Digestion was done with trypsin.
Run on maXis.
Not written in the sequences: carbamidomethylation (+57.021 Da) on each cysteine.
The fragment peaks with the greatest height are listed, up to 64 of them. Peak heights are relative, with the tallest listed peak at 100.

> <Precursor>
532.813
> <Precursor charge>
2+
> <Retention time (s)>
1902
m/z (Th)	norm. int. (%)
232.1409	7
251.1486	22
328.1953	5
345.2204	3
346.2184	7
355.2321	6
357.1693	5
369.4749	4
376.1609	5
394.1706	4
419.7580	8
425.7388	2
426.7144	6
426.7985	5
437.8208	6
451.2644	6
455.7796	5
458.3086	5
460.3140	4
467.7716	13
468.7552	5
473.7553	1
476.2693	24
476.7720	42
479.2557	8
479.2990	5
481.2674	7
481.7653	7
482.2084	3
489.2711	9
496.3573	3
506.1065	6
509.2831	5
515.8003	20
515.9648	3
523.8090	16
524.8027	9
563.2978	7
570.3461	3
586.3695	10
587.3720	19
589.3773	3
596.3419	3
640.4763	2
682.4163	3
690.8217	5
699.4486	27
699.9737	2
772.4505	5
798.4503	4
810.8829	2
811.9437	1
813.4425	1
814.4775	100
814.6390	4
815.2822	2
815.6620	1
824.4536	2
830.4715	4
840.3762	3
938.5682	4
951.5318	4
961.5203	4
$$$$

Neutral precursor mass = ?
1063.611 Da; that is (m/z − 1.00728) times 2.

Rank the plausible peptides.
LHDLQLLGR [very high]

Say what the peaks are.
m/z 232.1409: y2
m/z 251.1486: b2
m/z 328.1953: y3-NH3
m/z 345.2204: y3
m/z 355.2321: internal LQL
m/z 451.2644: a4
m/z 458.3086: y4
m/z 476.2693: y8²⁺
m/z 479.2557: b4
m/z 523.8090: precursor-H2O²⁺
m/z 586.3695: y5
m/z 682.4163: y6-NH3
m/z 699.4486: y6
m/z 814.4775: y7
m/z 951.5318: y8

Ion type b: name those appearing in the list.
b2 and b4.

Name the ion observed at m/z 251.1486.
m/z 251.1486 corresponds to b2, i.e. the first 2 residues (LH), charge 1+.

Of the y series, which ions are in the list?
y2, y3, y4, y5, y6, y7 and y8.

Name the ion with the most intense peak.
m/z 814.4775 is identified as y7, representing the last 7 residues (DLQLLGR), charge 1+.